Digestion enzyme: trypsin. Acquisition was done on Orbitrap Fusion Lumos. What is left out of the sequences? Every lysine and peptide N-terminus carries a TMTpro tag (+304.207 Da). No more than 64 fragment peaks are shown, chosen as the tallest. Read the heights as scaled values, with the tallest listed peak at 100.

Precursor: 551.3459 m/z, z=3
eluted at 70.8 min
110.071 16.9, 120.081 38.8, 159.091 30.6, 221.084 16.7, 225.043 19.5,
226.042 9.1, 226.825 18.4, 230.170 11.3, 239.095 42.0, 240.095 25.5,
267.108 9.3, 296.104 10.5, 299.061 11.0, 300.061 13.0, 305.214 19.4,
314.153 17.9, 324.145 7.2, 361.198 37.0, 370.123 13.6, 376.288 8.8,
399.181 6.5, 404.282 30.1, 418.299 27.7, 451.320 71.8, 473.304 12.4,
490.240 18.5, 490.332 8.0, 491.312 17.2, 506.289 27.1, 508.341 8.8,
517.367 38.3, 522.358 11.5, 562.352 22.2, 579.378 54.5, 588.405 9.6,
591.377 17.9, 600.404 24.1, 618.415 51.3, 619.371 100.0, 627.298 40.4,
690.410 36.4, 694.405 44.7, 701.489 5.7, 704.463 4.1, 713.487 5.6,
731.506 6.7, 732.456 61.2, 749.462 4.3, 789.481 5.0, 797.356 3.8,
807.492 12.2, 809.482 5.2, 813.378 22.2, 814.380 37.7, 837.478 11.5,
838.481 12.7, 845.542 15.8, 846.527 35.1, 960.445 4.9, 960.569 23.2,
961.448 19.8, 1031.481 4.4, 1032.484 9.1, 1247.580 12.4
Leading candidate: SNILIIN(+0.98)GAK 90%; alternatively IQSVLLDQK 5%
Chemical formula: C62[13C]14H132N14[15N]4O21; Monoisotopic mass: 1651.0166 Da; Bond coverage: 8 of 9; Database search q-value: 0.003; Precursor neutral mass: 1651.016 Da
Assigned peaks for the first candidate: tag ion 305.214, y1 451.320, b2 506.289, y2 522.358, y3-NH3 562.352, y3 579.378, a3 591.377, b3 619.371, y4 694.405, a4 704.463, b4 732.456, y5 807.492, b5 845.542